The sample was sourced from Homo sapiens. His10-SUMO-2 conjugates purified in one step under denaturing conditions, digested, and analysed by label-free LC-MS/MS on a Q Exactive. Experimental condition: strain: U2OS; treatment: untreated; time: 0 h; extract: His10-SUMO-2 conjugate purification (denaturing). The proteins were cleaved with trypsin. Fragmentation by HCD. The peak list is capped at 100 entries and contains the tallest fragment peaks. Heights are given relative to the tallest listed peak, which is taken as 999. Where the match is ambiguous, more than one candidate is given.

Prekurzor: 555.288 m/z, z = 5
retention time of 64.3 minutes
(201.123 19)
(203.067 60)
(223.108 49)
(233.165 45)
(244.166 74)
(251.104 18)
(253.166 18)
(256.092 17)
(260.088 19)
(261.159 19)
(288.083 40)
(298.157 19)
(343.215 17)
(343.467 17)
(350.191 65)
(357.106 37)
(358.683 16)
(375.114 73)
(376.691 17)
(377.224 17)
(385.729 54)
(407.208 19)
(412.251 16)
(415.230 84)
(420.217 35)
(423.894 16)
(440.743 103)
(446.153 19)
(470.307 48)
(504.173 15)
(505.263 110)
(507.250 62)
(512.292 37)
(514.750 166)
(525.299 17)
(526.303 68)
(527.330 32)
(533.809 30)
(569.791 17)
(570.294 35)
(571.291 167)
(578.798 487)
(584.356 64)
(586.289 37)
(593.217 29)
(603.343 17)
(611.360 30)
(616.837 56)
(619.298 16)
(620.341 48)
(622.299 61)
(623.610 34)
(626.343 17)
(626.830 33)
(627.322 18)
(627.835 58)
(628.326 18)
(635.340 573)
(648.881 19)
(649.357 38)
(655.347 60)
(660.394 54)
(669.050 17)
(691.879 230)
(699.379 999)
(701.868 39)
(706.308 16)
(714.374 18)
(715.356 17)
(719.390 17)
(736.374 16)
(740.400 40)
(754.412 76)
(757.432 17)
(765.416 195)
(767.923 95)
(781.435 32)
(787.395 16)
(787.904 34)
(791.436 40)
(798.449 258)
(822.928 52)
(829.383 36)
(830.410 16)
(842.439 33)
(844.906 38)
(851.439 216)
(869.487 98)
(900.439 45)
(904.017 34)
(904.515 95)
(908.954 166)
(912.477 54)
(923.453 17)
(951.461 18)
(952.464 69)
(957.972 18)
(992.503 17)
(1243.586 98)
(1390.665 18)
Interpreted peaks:
699.38: b(7)
635.34: y(10)++
578.80: y(9)++
798.45: b(8)
691.88: y(11)++
851.44: y(14)++
765.42: y(12)++
908.95: y(15)++
505.26: y(8)++
440.74: y(7)++
1243.59: b(13)
869.49: b(9)
375.11: int(SDGD)
952.46: y(16)++
350.19: b(7)++
584.36: b(6)
622.30: b(13)++
203.07: int(SD)
822.93: y(13)++
223.11: int(YS-CO)
470.31: b(4)
900.44: y(15)-NH3++
233.17: int(FL-CO)
288.08: int(DGD)
842.44: y(14)-H2O++
626.83: y(10)-NH3++
527.33: b(5)
201.12: int(SL)
260.09: int(SDG)
261.16: int(FL)
1390.67: b(14)
253.17: b(2)-NH3
251.10: int(YS)
626.34: y(10)-H2O++
992.50: y(8)-NH3
569.79: y(9)-H2O++
423.89: y(10)+++
Leading candidate: IRSLGGDVASDGDFLIFEGNRYSRK
Assignment confidence: 99%
Modified residues: none
Formula: C121H190N36O39
Theoretical neutral mass: 2771.3991 Da
Explained intensity: 65%
Cleavages seen: 15 of 24
Protein: Transcription elongation factor SPT5 (SUPT5H, O00267)
Residues: 345-369
Taxon: Homo sapiens
Precursor neutral mass: 2771.404 Da
Order not fixed by the main ion series: I1-L4, G19-K25